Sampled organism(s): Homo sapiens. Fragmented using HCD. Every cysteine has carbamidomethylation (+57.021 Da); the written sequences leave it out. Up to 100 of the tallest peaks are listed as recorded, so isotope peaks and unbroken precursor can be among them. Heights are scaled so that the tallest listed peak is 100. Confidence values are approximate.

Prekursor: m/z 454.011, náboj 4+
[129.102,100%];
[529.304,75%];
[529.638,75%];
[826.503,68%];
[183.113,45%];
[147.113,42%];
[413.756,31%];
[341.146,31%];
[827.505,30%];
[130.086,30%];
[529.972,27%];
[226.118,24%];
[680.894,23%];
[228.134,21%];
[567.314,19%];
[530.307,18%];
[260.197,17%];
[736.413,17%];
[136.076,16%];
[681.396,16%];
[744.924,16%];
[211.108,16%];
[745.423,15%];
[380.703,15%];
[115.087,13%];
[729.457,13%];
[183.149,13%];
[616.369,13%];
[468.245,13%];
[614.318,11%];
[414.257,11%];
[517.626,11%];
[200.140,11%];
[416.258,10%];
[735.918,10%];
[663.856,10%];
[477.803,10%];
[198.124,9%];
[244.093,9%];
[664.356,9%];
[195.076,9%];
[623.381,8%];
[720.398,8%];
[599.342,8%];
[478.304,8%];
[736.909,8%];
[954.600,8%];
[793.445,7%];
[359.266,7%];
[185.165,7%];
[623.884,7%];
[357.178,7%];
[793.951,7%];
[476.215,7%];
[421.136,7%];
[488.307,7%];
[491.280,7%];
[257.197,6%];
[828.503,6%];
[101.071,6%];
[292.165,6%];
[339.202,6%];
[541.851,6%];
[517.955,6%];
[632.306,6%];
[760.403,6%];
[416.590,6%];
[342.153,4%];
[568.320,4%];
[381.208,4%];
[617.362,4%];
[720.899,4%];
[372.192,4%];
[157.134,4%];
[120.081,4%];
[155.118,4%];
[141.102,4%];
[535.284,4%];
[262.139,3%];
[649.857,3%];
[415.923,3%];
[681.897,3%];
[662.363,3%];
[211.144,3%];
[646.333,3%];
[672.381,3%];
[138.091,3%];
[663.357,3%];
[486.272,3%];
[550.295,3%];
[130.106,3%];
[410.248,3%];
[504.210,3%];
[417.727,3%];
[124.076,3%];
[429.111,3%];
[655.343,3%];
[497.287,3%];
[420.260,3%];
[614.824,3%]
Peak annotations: 147.113 y1, 260.197 y2, 359.266 y3, 488.307 y4, 616.369 y5, 729.457 y6, 826.503 y7, 413.756 y7++, 954.600 y8, 477.803 y8++, 541.851 y9++, 623.381 y10++, 415.923 y10+++, 680.894 y11++, 744.924 y12++, 793.445 y13++, 529.304 y13+++, 567.314 y14+++, 228.134 b2, 129.102 y1-H2O, 130.086 y1-NH3, 672.381 y11-NH3++, 735.918 y12-H2O++, 736.413 y12-NH3++, 211.108 b2-NH3, 200.140 a2, 183.149 internal-PI-CO, 198.124 internal-PQ-CO, 211.144 internal-PI, 226.118 internal-PQ, 244.093 internal-QD, 257.197 internal-KK, 292.165 internal-YK, 339.202 internal-PIQ, 341.146 internal-PQD, 357.178 internal-QEV, 420.260 internal-YKK, 468.245 internal-PIQE, 504.210 internal-PQDY, 535.284 internal-DYKK, 632.306 internal-PQDYK, 760.403 internal-PQDYKK, 101.071 imm. Q, 136.076 imm. Y, 130.106 y1-H2O 13C, 342.153 internal-PQD 13C, 414.257 y7++ 13C, 478.304 y8++ 13C, 529.638 y13+++ 13C, 529.972 y13+++ 13C2, 530.307 y13+++ 13C3, 623.884 y10++ 13C, 681.396 y11++ 13C, 681.897 y11++ 13C2, 736.909 y12-NH3++ 13C, 745.423 y12++ 13C, 793.951 y13++ 13C, 827.505 y7 13C, 828.503 y7 13C2
Peptide: INPQDYKKPIQEVLK - very strong, 99%
Modified residues: none
Intensity explained: 79%
Bonds covered: 14 of 14
Residues the ladder does not order: none